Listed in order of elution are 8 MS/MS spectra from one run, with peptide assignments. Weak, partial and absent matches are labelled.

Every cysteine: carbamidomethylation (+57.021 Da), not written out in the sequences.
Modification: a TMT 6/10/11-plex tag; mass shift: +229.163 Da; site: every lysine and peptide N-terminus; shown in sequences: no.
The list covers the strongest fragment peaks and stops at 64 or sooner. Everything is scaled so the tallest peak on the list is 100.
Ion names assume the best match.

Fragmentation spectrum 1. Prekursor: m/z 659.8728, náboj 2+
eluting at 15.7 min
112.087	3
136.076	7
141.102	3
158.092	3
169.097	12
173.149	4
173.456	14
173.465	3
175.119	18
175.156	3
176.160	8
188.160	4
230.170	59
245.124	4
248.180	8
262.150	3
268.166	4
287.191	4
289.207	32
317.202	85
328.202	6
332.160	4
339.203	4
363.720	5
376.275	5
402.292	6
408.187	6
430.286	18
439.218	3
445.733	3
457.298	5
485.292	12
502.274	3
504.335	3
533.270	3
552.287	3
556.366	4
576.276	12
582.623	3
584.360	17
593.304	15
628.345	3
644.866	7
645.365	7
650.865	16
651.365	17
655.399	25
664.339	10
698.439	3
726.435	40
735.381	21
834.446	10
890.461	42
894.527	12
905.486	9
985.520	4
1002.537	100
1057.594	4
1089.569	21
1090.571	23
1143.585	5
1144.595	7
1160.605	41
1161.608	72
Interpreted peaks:
y1 +R: 175.119
y2 +S: 262.150
y5 +PAY: 593.304
y6 +A: 664.339
y7 +A: 735.381
y8 +V: 834.446
y9 +A: 905.486
y10 +P: 1002.537
b1 +S: 317.202
b3 +PA: 485.292
b4 +V: 584.360
b5 +A: 655.399
b6 +A: 726.435
b8 +PA: 894.527
b9 +Y: 1057.594
y1-NH3: 158.092
y2-NH3: 245.124
y3-NH3: 408.187
y5-NH3: 576.276
a1: 289.207
a3: 457.298
a4: 556.366
a6: 698.439
prec-H2O 2+: 650.865
internal PA-CO: 141.102
internal PA: 169.097
internal PAV: 268.166
internal PAY: 332.160
internal PAVA: 339.203
imm R-NH3: 112.087
imm Y: 136.076
tag ion: 230.170
prec-H2O 2+ 13C: 651.365
Peptide candidates:
1. SPAVAAPAYSR, confident
Modifications: only the fixed ones
Theoretical neutral mass: 1317.7244 Da
Measured neutral mass: 1317.731 Da
Termini: one end was not made by the enzyme
Order taken from the database: P7-A8

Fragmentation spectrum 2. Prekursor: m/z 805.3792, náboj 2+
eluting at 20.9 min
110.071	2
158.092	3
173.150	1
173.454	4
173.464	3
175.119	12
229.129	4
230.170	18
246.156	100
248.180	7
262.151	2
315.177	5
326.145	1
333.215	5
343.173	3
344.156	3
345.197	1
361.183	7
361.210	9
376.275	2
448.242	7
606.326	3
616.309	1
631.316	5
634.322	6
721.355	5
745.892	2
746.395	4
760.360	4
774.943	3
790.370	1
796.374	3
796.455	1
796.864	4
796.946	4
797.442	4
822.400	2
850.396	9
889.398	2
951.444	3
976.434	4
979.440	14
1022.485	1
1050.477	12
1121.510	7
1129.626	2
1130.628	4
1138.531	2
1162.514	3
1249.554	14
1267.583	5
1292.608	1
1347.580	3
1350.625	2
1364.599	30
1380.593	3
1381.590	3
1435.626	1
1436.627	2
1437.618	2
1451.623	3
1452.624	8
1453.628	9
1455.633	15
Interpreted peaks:
y1 +R: 175.119
y2 +A: 246.156
y3 +N[+0.9840]: 361.183
y6 +AAQ: 631.316
y7 +E: 760.360
y8 +E: 889.398
y9 +S: 976.434
y10 +W: 1162.514
b1 +M: 361.210
b2 +S: 448.242
b3 +W: 634.322
b4 +S: 721.355
b5 +E: 850.396
b6 +E: 979.440
b7 +A: 1050.477
b8 +A: 1121.510
b10 +QN[+0.9840]: 1364.599
b11 +A: 1435.626
y1-NH3: 158.092
y2-NH3: 229.129
y3-H2O: 343.173
y3-NH3: 344.156
b3-H2O: 616.309
b10-NH3: 1347.580
a1: 333.215
a3: 606.326
a5: 822.400
a6: 951.444
a7: 1022.485
prec-H2O 2+: 796.374
prec-NH3 2+: 796.864
tag ion: 230.170
b11 13C: 1436.627
Peptide candidates:
1. MSWSEEAAQN[+0.9840]AR, confident
Modifications: deamidation on N10
Theoretical neutral mass: 1608.7405 Da
Measured neutral mass: 1608.744 Da
Order taken from the database: none

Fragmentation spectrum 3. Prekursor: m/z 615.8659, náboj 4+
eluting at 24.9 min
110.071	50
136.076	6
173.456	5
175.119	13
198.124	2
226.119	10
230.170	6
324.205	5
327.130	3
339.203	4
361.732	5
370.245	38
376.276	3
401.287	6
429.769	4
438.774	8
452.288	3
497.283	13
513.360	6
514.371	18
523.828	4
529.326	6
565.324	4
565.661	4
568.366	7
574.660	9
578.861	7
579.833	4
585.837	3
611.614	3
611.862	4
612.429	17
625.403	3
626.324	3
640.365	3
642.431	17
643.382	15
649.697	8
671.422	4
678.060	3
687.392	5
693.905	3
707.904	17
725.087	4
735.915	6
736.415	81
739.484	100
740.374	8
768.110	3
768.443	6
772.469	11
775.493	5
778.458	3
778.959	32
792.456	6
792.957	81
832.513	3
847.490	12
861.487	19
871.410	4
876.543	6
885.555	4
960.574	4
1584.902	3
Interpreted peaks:
y1 +R: 175.119
y3 +II: 401.287
y4 +I: 514.371
y5 +Q: 642.431
y6 +P: 739.484
y6 2+: 370.245
y7 +H: 876.543
y7 2+: 438.774
y9 2+ +GL: 523.828
b5 2+: 529.326
b6 2+ +V: 578.861
b7 2+ +E: 643.382
b8 2+ +E: 707.904
b9 2+ +G: 736.415
b10 +L: 1584.902
b10 2+: 792.957
b11 2+ +H: 861.487
b11 3+: 574.660
b13 3+ +PQ: 649.697
b14 3+ +I: 687.392
b15 3+ +I: 725.087
y5-NH3: 625.403
y6-NH3 2+: 361.732
y10-NH3 2+: 579.833
prec-NH3 4+: 611.614
internal PQ-CO: 198.124
internal PQ: 226.119
internal PQI: 339.203
internal PQII: 452.288
imm H: 110.071
imm Y: 136.076
tag ion: 230.170
prec-NH3 4+ 13C: 611.862
Peptide candidates:
1. Q[-17.0265]VKPYVEEGLHPQIIIR, leaning
Measured neutral mass: 2459.434 Da

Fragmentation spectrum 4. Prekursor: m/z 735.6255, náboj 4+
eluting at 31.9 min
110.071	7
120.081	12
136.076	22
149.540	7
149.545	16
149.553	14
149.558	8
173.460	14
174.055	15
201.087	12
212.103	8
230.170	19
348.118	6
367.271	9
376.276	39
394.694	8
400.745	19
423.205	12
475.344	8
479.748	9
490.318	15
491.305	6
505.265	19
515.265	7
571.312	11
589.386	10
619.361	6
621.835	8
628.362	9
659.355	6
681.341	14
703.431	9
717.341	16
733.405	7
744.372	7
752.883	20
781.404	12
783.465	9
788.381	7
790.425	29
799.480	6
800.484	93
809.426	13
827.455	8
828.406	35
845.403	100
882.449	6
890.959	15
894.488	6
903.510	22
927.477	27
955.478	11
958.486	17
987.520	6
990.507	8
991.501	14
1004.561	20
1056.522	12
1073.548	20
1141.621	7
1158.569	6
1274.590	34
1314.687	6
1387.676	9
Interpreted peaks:
y1 +K: 376.276
y2 +N: 490.318
y3 +E: 619.361
y4 +N: 733.405
y5 +G: 790.425
y6 +L: 903.510
y7 +T: 1004.561
y8 +H: 1141.621
y8 2+: 571.312
y9 2+ +T: 621.835
y11 2+ +FD: 752.883
y12 2+ +L: 809.426
y13 2+ +Y: 890.959
y14 2+ +E: 955.478
b3 +M[+15.9949]GA: 505.265
b5 +PD: 717.341
b6 +A: 788.381
b7 +G: 845.403
b8 +L: 958.486
b10 +AE: 1158.569
y11-NH3 2+: 744.372
y13-NH3 2+: 882.449
b7-CH4SO: 781.404
b8-CH4SO: 894.488
internal AE: 201.087
imm H: 110.071
imm F: 120.081
imm Y: 136.076
tag ion: 230.170
Peptide candidates:
1. M[+15.9949]GAPDAGLAEYLFDTHTLGNENK via the M+1 peak, confident
Modifications: oxidation on M1
Theoretical neutral mass: 2937.4584 Da
Measured neutral mass: 2938.473 Da (M+1 peak)
Order taken from the database: M1-A3, P4-D5, F13-D14

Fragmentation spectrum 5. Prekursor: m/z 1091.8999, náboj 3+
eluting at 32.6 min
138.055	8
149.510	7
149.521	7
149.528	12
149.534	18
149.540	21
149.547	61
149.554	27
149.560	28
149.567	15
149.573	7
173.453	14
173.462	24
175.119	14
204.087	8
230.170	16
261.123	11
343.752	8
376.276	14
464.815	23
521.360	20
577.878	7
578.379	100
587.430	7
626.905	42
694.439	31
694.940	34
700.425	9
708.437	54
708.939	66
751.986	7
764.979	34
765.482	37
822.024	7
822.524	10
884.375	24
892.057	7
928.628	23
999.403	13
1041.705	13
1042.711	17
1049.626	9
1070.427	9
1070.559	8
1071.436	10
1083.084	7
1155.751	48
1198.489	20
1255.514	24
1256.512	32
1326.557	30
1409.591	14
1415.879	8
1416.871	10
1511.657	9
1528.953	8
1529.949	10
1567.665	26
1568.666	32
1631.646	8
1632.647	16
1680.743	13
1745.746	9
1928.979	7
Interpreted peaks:
y1 +R: 175.119
y6: 884.375
y7 +D: 999.403
y8 +A: 1070.427
y10 +GA: 1198.489
y11 +G: 1255.514
y12 +A: 1326.557
y15 +GTM[+15.9949]: 1631.646
b1 +K: 587.430
b2 2+ +V: 343.752
b4 +IE: 928.628
b4 2+: 464.815
b5 +I: 1041.705
b5 2+: 521.360
b6 +N: 1155.751
b6 2+: 578.379
b7 2+ +P: 626.905
b8 +Y: 1415.879
b8 2+: 708.437
b9 +L: 1528.953
b9 2+: 764.979
y13-CH4SO: 1409.591
y15-CH4SO: 1567.665
y16-CH4SO: 1680.743
internal PY: 261.123
tag ion: 230.170
b8 2+ 13C: 708.939
b9 2+ 13C: 765.482
b5 13C: 1042.711
y8 13C: 1071.436
y11 13C: 1256.512
b8 13C: 1416.871
b9 13C: 1529.949
y15-CH4SO 13C: 1568.666
y15 13C: 1632.647
Peptide candidates:
1. KVIEINPYLLGTM[+15.9949]AGGAADCSFWER via the M+1 peak, confident
Modifications: oxidation on M13
Theoretical neutral mass: 3271.6775 Da
Measured neutral mass: 3272.678 Da (M+1 peak)
Order taken from the database: I3-E4, G11-M13, G16-A17, C20-E24

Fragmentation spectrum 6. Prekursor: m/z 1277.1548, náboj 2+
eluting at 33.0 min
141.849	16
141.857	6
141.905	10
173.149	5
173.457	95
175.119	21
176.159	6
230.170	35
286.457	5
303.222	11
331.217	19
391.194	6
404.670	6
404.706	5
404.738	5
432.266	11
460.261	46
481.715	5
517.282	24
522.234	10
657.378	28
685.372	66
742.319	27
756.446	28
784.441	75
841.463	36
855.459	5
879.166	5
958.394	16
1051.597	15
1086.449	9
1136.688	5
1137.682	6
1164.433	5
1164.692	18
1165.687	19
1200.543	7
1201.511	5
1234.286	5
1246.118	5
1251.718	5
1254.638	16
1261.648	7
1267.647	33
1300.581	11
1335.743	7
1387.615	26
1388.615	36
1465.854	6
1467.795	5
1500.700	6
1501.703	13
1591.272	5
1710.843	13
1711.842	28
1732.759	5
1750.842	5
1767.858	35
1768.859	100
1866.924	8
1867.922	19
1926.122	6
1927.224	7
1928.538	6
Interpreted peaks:
y1 +R: 175.119
y3 +SE: 391.194
y4 +M: 522.234
y6 +GY: 742.319
y8 +SE: 958.394
y9 +Q: 1086.449
y11 +TL: 1300.581
y12 +S: 1387.615
y13 +I: 1500.700
y15 +PL: 1710.843
y16 +G: 1767.858
y17 +V: 1866.924
b1 +T: 331.217
b2 +E: 460.261
b3 +G: 517.282
b5 +PA: 685.372
b6 +V: 784.441
b7 +G: 841.463
b9 +PL: 1051.597
b10 +I: 1164.692
b11 +S: 1251.718
b13 +TL: 1465.854
y16-NH3: 1750.842
a1: 303.222
a2: 432.266
a5: 657.378
a6: 756.446
a10: 1136.688
prec-NH3 2+: 1267.647
tag ion: 230.170
a10 13C: 1137.682
b10 13C: 1165.687
y12 13C: 1388.615
y13 13C: 1501.703
y15 13C: 1711.842
y16 13C: 1768.859
y17 13C: 1867.922
Peptide candidates:
1. TEGPAVGPLISTLQSEGYMSER via the M+2 peak, confident
Modifications: only the fixed ones
Theoretical neutral mass: 2550.2839 Da
Measured neutral mass: 2552.295 Da (M+2 peak)
Order taken from the database: P4-A5, P8-L9, T12-L13, S15-E16, G17-Y18, S20-E21

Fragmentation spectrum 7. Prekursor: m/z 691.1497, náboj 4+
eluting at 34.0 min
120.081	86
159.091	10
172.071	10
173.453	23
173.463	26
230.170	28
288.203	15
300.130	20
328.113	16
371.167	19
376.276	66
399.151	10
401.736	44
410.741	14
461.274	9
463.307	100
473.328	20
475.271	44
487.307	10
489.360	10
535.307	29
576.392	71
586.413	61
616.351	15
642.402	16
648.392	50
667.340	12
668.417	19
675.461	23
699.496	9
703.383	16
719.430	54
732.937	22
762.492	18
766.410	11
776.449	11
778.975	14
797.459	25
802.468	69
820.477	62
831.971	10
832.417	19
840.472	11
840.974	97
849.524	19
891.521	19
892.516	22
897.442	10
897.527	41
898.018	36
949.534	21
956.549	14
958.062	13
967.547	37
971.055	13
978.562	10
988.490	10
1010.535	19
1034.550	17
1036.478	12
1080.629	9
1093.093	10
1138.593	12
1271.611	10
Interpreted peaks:
y1 +K: 376.276
y2 +S: 463.307
y3 +L: 576.392
y4 +V: 675.461
y5 +S: 762.492
y6 +S: 849.524
y7 +E: 978.562
y8 2+ +K: 668.417
y9 2+ +E: 732.937
y10 2+ +E: 797.459
y11 2+ +S: 840.974
y13 2+ +FL: 971.055
b3 +SAF: 535.307
b4 +L: 648.392
b5 +A: 719.430
b6 +T: 820.477
b7 +F: 967.547
b8 +L: 1080.629
b16 2+: 1093.093
y11-H2O 2+: 831.971
b6-H2O: 802.468
b7-H2O: 949.534
b15-H2O 2+: 1034.550
internal EK: 487.307
internal EEK: 616.351
internal SEEK: 703.383
imm F: 120.081
tag ion: 230.170
Peptide candidates:
1. SAFLATFLSEEKESSVLSK via the M+1 peak, confident
Modifications: only the fixed ones
Theoretical neutral mass: 2759.5565 Da
Measured neutral mass: 2760.570 Da (M+1 peak)
Order taken from the database: S1-F3

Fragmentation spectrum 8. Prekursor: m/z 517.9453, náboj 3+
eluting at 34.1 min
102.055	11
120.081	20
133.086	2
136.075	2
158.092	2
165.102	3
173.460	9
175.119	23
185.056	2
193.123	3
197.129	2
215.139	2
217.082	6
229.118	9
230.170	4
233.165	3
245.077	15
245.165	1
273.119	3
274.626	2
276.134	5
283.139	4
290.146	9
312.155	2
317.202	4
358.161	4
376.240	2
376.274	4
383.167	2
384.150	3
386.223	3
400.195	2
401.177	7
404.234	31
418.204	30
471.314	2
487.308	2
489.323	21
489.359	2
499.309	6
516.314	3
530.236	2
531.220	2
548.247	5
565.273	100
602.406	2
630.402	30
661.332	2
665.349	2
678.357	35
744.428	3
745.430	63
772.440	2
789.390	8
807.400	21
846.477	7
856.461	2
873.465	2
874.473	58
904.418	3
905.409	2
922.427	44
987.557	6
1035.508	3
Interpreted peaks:
y1 +R: 175.119
y2 +D: 290.146
y3 +Q: 418.204
y4 +F: 565.273
y4 2+: 283.139
y5 +L: 678.357
y6 +E: 807.400
y7 +D: 922.427
y8 +I: 1035.508
b1 +S: 317.202
b2 +S: 404.234
b4 +II: 630.402
b5 +D: 745.430
b6 +E: 874.473
b7 +L: 987.557
y1-NH3: 158.092
y2-NH3: 273.119
y3-H2O: 400.195
y3-NH3: 401.177
y4-NH3: 548.247
y4-NH3 2+: 274.626
y5-NH3: 661.332
y6-H2O: 789.390
y7-H2O: 904.418
b2-H2O: 386.223
b3-H2O: 499.309
b6-H2O: 856.461
a2: 376.240
a3: 489.323
a4: 602.406
a6: 846.477
internal DE-CO: 217.082
internal ID: 229.118
internal DE: 245.077
internal FQ: 276.134
internal IDE: 358.161
imm E: 102.055
imm F: 120.081
tag ion: 230.170
Peptide candidates:
1. SSIIDELFQDR, confident
Modifications: only the fixed ones
Theoretical neutral mass: 1550.8143 Da
Measured neutral mass: 1550.814 Da
Termini: one end was not made by the enzyme
Order taken from the database: none

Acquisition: The sample was prepared from Homo sapiens. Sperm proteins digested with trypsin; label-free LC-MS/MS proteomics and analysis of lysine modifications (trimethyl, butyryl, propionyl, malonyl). Digestion protease: trypsin. Instrument: Orbitrap Fusion (fragmentation by HCD).